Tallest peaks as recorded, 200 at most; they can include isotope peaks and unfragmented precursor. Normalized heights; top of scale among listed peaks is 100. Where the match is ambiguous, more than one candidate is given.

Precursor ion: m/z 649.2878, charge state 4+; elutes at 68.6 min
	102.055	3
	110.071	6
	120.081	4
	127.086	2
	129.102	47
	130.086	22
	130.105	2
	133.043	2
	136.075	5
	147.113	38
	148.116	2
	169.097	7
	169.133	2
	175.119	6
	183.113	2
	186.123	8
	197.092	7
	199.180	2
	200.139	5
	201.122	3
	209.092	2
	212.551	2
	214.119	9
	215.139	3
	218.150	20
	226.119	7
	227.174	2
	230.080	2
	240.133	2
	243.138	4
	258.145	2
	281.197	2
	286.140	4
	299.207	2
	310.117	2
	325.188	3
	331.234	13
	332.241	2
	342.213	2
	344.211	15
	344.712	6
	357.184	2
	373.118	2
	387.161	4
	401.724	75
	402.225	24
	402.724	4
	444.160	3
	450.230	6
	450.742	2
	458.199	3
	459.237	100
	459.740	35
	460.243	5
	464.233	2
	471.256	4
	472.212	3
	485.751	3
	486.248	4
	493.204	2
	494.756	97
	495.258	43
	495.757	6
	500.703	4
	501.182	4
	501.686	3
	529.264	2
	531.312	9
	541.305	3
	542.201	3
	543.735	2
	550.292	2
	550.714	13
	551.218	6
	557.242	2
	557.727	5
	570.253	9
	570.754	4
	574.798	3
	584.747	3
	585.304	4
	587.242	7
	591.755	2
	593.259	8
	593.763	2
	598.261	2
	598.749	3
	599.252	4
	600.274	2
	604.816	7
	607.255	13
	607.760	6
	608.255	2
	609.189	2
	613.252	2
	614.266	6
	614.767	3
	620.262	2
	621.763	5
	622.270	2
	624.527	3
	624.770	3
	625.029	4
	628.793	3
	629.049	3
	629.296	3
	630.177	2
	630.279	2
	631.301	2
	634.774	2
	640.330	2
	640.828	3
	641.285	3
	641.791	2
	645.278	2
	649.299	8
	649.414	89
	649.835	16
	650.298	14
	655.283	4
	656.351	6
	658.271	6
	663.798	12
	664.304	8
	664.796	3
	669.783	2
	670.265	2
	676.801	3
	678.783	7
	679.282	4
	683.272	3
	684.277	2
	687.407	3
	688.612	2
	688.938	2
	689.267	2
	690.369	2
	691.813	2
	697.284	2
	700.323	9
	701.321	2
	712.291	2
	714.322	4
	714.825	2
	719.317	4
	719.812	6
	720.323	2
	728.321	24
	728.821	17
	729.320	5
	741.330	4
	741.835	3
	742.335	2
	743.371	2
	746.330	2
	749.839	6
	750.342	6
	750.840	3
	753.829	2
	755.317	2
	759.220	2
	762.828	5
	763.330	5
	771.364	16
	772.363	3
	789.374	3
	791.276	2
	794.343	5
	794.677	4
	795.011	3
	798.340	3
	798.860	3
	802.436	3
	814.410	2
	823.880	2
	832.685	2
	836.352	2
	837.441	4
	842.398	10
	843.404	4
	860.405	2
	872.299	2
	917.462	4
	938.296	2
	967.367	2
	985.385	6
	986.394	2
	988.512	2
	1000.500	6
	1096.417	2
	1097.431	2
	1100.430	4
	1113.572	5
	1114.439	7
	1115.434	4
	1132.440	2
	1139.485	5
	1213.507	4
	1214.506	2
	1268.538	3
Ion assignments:
y(1) +K: 147.113
y(2) +A: 218.150
y(3) +L: 331.234
y(5) +AE: 531.312
y(6) +R: 687.407
y(6)++: 344.211
y(7) +D: 802.436
y(7)++: 401.724
y(8) +D: 917.462
y(8)++: 459.237
y(9) +A: 988.512
y(9)++: 494.756
y(10)++ +C(+47.98): 570.253
y(11) +E: 1268.538
y(11)++: 634.774
y(17)+++: 655.283
y(20)+++ +KEC(+57.02): 794.343
b(2) +VN: 214.119
b(3) +K: 342.213
b(4) +E: 471.256
b(8)++: 493.204
b(9) +D: 1100.430
b(9)++: 550.714
b(10) +L: 1213.507
b(10)++: 607.255
b(11)++ +L: 663.798
b(12)++ +E: 728.321
b(17)+++: 688.612
b(18)+++ +A: 712.291
y(1)-H2O: 129.102
y(1)-NH3: 130.086
y(2)-H2O: 200.139
y(2)-NH3: 201.122
y(8)-H2O++: 450.230
y(9)-H2O++: 485.751
b(2)-NH3: 197.092
b(3)-NH3: 325.188
b(5)-NH3: 614.266
b(6)-H2O++: 387.161
b(9)-NH3++: 542.201
b(10)-NH3++: 598.749
b(12)-H2O++: 719.317
b(12)-NH3++: 719.812
a(2): 186.123
int(LL-CO): 199.180
int(LL): 227.174
int(KE-H2O): 240.133
int(KE): 258.145
int(GDL): 286.140
int(HGD): 310.117
int(ADDR): 458.199
int(DRAE): 472.212
imm(E): 102.055
imm(H): 110.071
imm(C(cam)): 133.043
y(1)-H2O 13C: 130.105
y(1) 13C: 148.116
y(3) 13C: 332.241
y(6)++ 13C: 344.712
y(7)++ 13C: 402.225
y(7)++ 13C2: 402.724
y(8)++ 13C: 459.740
y(8)++ 13C2: 460.243
y(9)++ 13C: 495.258
y(9)++ 13C2: 495.757
b(9)++ 13C: 551.218
y(10)++ 13C: 570.754
b(10)-NH3++ 13C: 599.252
b(10)++ 13C: 607.760
b(11)++ 13C: 664.304
b(12)++ 13C: 728.821
b(12)++ 13C2: 729.320
y(20)+++ 13C: 794.677
y(20)+++ 13C2: 795.011
b(10) 13C: 1214.506
Leading candidate: VNKEC(+57.02)C(+57.02)HGDLLEC(+47.98)ADDRAELAK
Match confidence: high, 90%
Lower-ranked matches: none
Elemental formula: C102H168N32O41S3
Calculated monoisotopic mass: 2593.1207 Da
Error: +0.5 ppm
Matched intensity: 61%
Bonds covered: 18 of 21
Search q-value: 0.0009
Protein match: Albumin (Alb, P07724)
Residues: 265-286
Organism: Mus musculus
Observed mass: 2593.122 Da
Order taken from the database: V1-N2, C6-G8

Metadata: The sample derives from Mus musculus. Sample conditions: genotype: wild type; material: lung; extract: integral membrane fraction (carbonate-extracted); time: adult. For digestion, trypsin was used.